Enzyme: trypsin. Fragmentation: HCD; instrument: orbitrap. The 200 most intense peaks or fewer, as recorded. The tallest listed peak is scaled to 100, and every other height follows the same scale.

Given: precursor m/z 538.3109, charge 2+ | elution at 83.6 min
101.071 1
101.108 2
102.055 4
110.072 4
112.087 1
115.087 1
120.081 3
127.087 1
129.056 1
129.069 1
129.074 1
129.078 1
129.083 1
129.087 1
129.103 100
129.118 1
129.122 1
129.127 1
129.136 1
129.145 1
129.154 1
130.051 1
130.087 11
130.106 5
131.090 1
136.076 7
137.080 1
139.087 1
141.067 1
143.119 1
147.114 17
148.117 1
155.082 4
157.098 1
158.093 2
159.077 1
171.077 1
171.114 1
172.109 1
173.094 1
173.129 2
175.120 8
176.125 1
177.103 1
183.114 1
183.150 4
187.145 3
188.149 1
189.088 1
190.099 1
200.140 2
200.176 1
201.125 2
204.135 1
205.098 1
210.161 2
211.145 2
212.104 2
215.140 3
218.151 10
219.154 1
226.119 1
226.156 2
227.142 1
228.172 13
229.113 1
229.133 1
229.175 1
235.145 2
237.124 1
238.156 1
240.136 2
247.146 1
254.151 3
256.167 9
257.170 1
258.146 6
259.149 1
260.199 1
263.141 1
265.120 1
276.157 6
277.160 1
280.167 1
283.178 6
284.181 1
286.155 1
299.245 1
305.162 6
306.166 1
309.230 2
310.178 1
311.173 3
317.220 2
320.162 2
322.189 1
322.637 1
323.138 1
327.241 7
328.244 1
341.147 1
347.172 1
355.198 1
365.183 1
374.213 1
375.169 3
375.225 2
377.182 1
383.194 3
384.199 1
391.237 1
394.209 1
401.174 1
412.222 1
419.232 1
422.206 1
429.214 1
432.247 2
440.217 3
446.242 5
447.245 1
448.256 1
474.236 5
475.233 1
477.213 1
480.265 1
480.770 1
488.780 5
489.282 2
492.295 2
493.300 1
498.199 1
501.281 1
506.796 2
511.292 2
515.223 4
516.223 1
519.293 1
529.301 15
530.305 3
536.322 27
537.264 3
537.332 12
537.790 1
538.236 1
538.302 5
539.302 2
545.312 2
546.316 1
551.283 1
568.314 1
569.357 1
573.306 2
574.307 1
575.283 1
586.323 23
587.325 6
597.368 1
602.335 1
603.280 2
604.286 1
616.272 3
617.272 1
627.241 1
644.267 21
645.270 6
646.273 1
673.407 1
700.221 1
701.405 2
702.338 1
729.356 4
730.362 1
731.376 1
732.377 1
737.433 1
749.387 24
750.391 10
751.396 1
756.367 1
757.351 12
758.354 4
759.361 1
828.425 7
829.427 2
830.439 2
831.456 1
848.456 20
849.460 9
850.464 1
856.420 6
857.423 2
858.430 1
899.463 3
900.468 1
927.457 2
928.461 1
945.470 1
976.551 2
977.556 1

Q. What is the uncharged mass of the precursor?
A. 1074.607 Da, which is the difference m/z − 1.00728 multiplied by 2.

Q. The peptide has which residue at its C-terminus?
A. Lysine, K.

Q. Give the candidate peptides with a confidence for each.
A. {"VKVYGPGVEK": "almost certain, 99%"}

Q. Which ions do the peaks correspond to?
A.
y1: 147.11
y2: 276.16
y3: 375.23
y4: 432.25
y5: 529.30
y6: 586.32
y7: 749.39
y8: 848.46
y9: 976.55
y9²⁺: 488.78
b2: 228.17
b3: 327.24
b7: 701.41
y1-H2O: 129.10
y1-NH3: 130.09
y2-H2O: 258.15
y5-H2O: 511.29
y6-H2O: 568.31
y7-H2O: 731.38
y8-H2O: 830.44
y9-NH3²⁺: 480.27
b2-H2O: 210.16
b2-NH3: 211.15
b3-H2O: 309.23
a2: 200.18
a3: 299.25
a7: 673.41
int. GPG: 212.10
int. PGV: 254.15
int. GPGV: 311.17
int. VYG: 320.16
int. YGPG: 375.17
int. PGVE: 383.19
int. KVY: 391.24
int. KVYG: 448.26
immonium K: 101.11
immonium E: 102.06
immonium Y: 136.08
y1-NH3 M+1: 131.09
immonium Y M+1: 137.08
y1 M+1: 148.12
b2 M+1: 229.18
y2-H2O M+1: 259.15
y2 M+1: 277.16
b3 M+1: 328.24
int. PGVE M+1: 384.20
y9-NH3²⁺ M+1: 480.77
y9²⁺ M+1: 489.28
y5 M+1: 530.31
y6 M+1: 587.33
y7-H2O M+1: 732.38
y7 M+1: 750.39
y7 M+2: 751.40
y8 M+1: 849.46
y8 M+2: 850.46
y9 M+1: 977.56

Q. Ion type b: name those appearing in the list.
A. b2, b3 and b7.

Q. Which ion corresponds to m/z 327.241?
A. At m/z 327.241: b3, corresponding to the first 3 residues (VKV), charge 1+.

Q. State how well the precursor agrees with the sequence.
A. The theoretical m/z is 538.3109, which gives an error of -0.1 ppm.

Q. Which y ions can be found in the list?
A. y1, y2, y3, y4, y5, y6, y7, y8 and y9.